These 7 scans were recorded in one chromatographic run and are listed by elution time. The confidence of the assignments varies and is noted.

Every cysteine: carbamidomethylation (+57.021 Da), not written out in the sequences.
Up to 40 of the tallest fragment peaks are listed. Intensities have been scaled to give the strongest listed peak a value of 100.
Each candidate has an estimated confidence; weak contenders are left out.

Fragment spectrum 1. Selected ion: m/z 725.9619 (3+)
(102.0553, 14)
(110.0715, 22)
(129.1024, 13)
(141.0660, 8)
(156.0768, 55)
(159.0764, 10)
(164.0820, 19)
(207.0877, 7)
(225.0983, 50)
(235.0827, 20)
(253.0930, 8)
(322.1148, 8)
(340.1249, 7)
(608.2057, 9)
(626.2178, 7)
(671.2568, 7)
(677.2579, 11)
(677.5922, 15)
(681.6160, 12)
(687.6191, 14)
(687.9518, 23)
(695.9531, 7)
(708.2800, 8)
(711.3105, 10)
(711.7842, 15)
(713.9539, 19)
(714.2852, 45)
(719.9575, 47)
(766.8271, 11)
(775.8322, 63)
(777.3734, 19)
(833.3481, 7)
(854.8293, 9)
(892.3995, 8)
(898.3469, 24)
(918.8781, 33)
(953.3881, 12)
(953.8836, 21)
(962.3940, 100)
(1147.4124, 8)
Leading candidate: N(deam)HSGNDERDEEDEERESK, probability 90%
Share of listed intensity explained: 68%
Backbone bonds with an ion: 8 of 17
Precursor neutral mass: 2174.864 Da
Interpreted peaks:
777.37: y6
892.40: y7
711.31: y11++
775.83: y12++
833.35: y13++
918.88: y15++
962.39: y16++
687.62: y17+++
253.09: b2
340.12: b3
626.22: b6
129.10: y1-H2O
766.83: y12-H2O++
953.39: y16-H2O++
953.88: y16-NH3++
235.08: b2-H2O
322.11: b3-H2O
608.21: b6-H2O
898.35: b15-H2O++
225.10: a2
719.96: prec-H2O+++
102.06: Imm-E
110.07: Imm-H
687.95: y17+++ 13C

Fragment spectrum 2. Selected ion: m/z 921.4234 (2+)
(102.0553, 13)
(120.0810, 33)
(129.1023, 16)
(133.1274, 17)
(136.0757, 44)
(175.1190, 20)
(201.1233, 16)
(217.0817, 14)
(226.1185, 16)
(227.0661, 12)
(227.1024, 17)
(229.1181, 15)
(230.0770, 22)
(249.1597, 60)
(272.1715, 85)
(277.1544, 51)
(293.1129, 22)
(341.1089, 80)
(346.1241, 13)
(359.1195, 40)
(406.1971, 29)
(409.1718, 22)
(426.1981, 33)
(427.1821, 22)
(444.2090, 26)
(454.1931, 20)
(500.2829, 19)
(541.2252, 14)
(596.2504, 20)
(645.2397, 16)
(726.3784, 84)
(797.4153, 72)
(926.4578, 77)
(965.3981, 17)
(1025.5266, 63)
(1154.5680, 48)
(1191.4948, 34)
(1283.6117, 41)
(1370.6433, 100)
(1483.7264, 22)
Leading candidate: EN(deam)NISEEVEAPEVEPR, probability 75%; or ENN(deam)ISEEVEAPEVEPR, probability 25%
The fragments leave the site open.
Precursor neutral mass: 1840.832 Da
Interpreted peaks for the first candidate:
175.12: y1
272.17: y2
500.28: y4
726.38: y6
797.42: y7
926.46: y8
1025.53: y9
1154.57: y10
1283.61: y11
1370.64: y12
1483.73: y13
359.12: b3
227.07: b2-H2O
341.11: b3-H2O
454.19: b4-H2O
541.23: b5-H2O
102.06: a1
217.08: a2
201.12: int IS
227.10: int PE
229.12: int EV
230.08: int N(deam)N
346.12: int SEE
427.18: int EAPE
444.21: int NISE

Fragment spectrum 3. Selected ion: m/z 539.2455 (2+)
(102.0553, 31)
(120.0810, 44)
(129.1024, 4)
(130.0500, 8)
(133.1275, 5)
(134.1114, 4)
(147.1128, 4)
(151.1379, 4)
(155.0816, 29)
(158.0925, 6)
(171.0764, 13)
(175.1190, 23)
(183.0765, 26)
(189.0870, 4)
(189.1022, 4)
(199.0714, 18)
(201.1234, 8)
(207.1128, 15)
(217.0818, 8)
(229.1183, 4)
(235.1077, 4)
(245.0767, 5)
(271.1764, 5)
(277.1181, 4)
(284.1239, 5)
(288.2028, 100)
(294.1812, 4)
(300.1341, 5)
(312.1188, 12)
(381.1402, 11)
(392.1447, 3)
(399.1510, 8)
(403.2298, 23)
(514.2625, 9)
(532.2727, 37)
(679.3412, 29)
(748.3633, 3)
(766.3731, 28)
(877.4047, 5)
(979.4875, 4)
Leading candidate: (pyro)-QAESFEDLR, probability 99%
Share of listed intensity explained: 90%
Backbone bonds with an ion: 7 of 8
Precursor neutral mass: 1076.476 Da
Interpreted peaks:
175.12: y1
288.20: y2
403.23: y3
532.27: y4
679.34: y5
766.37: y6
183.08: b2
312.12: b3
399.15: b4
158.09: y1-NH3
271.18: y2-NH3
514.26: y4-H2O
748.36: y6-H2O
877.40: y7-H2O
381.14: b4-H2O
155.08: a2
284.12: a3
189.09: int ES-CO
199.07: int ES-H2O
201.12: int DL-CO
207.11: int SF-CO
217.08: int ES
229.12: int DL
235.11: int SF
245.08: int ED
277.12: int FE
392.14: int FED
102.06: Imm-E
120.08: Imm-F

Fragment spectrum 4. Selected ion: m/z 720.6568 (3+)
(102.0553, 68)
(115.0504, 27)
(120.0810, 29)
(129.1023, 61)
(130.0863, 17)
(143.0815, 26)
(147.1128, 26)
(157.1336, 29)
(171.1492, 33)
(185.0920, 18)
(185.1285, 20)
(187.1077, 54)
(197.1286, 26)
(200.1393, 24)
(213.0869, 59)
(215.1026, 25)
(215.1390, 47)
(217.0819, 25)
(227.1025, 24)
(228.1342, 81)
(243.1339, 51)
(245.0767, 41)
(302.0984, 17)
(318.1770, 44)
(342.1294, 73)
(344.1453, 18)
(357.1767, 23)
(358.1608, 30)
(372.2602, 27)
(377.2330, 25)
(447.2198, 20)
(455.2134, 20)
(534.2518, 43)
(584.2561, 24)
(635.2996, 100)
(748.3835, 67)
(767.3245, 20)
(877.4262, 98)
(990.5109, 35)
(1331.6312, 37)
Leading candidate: (carb)-AIEDEGGNPDEIEITSEGNK, probability 99%
Share of listed intensity explained: 79%
Backbone bonds with an ion: 12 of 19
Precursor neutral mass: 2158.949 Da
Interpreted peaks:
147.11: y1
318.18: y3
447.22: y4
534.25: y5
635.30: y6
748.38: y7
877.43: y8
990.51: y9
1331.63: y12
115.05: b1
228.13: b2
357.18: b3
129.10: y1-H2O
130.09: y1-NH3
200.14: a2
185.09: int PD-CO
197.13: int IT-H2O
213.09: int PD
215.14: int IT
217.08: int SE
243.13: int IE
245.08: int ED
302.10: int DEG
342.13: int PDE
358.16: int IED
455.21: int PDEI
584.26: int PDEIE
102.06: Imm-E

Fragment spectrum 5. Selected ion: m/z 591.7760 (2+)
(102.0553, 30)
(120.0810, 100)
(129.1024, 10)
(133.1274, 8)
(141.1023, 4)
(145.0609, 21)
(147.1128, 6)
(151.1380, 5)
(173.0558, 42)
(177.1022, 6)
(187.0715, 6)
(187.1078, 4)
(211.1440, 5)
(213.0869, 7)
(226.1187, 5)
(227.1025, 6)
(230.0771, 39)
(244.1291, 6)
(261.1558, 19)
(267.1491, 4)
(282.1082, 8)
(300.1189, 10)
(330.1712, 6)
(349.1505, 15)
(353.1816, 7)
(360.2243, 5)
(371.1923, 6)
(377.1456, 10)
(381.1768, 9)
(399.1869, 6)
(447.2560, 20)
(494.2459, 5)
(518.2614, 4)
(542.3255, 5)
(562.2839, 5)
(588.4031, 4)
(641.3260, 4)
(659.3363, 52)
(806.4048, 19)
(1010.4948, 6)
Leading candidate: (carb)-Q(deam)GFFPDSVNK, probability 99%
Share of listed intensity explained: 78%
Backbone bonds with an ion: 9 of 9
Precursor neutral mass: 1181.537 Da
Interpreted peaks:
147.11: y1
261.16: y2
360.22: y3
447.26: y4
562.28: y5
659.34: y6
330.17: y6++
806.40: y7
1010.49: y9
173.06: b1
230.08: b2
377.15: b3
129.10: y1-H2O
244.13: y2-NH3
641.33: y6-H2O
145.06: a1
349.15: a3
187.11: int SV
213.09: int PD
282.11: int PDS-H2O
300.12: int PDS
399.19: int PDSV
120.08: Imm-F

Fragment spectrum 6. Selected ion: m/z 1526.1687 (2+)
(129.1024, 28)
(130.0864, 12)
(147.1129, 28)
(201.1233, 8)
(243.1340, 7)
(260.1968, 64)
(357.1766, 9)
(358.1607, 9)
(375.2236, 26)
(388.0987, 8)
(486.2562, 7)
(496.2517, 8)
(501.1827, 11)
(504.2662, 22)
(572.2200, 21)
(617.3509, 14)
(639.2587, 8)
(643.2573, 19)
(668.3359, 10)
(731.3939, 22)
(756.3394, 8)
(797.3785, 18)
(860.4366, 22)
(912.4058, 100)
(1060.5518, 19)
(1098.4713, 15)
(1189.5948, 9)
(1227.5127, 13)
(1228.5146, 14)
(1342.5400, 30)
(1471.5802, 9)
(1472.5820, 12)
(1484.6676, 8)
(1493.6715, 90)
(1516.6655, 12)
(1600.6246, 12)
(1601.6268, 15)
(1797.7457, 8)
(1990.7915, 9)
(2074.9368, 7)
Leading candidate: Q(deam)VERATEDGEEDEEMIESIENLEDLK, probability 85%
Share of listed intensity explained: 73%
Backbone bonds with an ion: 10 of 25
Precursor neutral mass: 3050.323 Da
Interpreted peaks:
147.11: y1
260.20: y2
375.22: y3
504.27: y4
617.35: y5
731.39: y6
860.44: y7
1060.55: y9
1189.59: y10
358.16: b3
129.10: y1-H2O
130.09: y1-NH3
486.26: y4-H2O
496.25: b4-H2O
668.34: b6-H2O
797.38: b7-H2O
912.41: b8-H2O
1098.47: b10-H2O
1227.51: b11-H2O
1342.54: b12-H2O
1471.58: b13-H2O
1600.62: b14-H2O
201.12: a2
243.13: int IE
357.18: int IEN
1228.51: b11-H2O 13C
1472.58: b13-H2O 13C
1601.63: b14-H2O 13C

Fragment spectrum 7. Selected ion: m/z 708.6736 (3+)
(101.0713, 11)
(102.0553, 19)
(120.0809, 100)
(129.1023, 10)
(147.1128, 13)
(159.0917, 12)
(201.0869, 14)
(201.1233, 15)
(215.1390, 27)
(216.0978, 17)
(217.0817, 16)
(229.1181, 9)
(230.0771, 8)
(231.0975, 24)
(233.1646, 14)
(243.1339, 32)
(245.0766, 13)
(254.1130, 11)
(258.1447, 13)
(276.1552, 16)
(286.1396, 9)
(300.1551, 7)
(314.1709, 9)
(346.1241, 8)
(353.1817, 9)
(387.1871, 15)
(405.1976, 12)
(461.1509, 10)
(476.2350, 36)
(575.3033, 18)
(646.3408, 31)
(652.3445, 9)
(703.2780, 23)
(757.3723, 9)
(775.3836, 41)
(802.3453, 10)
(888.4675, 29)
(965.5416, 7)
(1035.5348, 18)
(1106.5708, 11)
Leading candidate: LESEEDVSQAFLEAVAEEK picked at isotope +1, probability 90%
Share of listed intensity explained: 82%
Backbone bonds with an ion: 13 of 18
Precursor neutral mass: 2122.999 Da (M+1 peak)
Interpreted peaks:
147.11: y1
276.16: y2
405.20: y3
476.24: y4
575.30: y5
646.34: y6
775.38: y7
888.47: y8
1035.53: y9
1106.57: y10
243.13: b2
703.28: b6
802.35: b7
129.10: y1-H2O
258.14: y2-H2O
387.19: y3-H2O
757.37: y7-H2O
215.14: a2
201.09: int EA
216.10: int SQ
217.08: int ES
245.08: int ED
300.16: int EAV
314.17: int LEA
346.12: int ESE
461.15: int SEED
101.07: Imm-Q
102.06: Imm-E
120.08: Imm-F

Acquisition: This sample is of Homo sapiens origin. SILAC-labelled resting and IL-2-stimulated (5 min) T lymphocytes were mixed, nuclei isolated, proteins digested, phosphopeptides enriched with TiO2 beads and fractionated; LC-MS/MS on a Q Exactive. Enzyme: trypsin. The method of fragmentation was HCD.